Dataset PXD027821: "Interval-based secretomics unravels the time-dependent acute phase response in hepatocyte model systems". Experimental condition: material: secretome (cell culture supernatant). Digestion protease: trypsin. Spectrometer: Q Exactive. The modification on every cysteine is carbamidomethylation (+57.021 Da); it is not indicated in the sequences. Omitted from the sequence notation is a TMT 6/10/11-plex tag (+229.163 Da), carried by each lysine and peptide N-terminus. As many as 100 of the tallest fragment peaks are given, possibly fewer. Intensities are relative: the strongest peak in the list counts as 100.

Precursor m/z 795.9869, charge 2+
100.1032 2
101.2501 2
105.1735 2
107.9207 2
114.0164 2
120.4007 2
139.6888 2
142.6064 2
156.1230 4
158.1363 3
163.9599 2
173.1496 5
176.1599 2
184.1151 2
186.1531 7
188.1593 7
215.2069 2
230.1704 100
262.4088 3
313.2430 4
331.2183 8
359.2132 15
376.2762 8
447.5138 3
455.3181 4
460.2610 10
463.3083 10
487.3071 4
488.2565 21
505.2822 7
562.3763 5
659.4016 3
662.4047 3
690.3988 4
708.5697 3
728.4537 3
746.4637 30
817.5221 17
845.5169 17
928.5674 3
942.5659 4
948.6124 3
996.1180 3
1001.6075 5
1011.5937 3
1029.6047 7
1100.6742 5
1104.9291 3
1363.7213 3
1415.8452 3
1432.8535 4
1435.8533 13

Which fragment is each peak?
376.2762,y(1)
463.3083,y(2)
562.3763,y(3)
746.4637,y(5)
359.2132,b(1)
488.2565,b(2)
845.5169,b(3)
942.5659,b(4)
1029.6047,b(5)
728.4537,y(5)-H2O
1011.5937,b(5)-H2O
331.2183,a(1)
460.2610,a(2)
817.5221,a(3)
1001.6075,a(5)
455.3181,int. KP
487.3071,int. EK
230.1704,cleaved tag

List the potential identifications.
EEKPSVSK
Assignment confidence: near certain, 99%
Alternative assignments: none found

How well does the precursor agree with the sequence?
The m/z should be 795.9871 in theory, so the error is -0.3 ppm.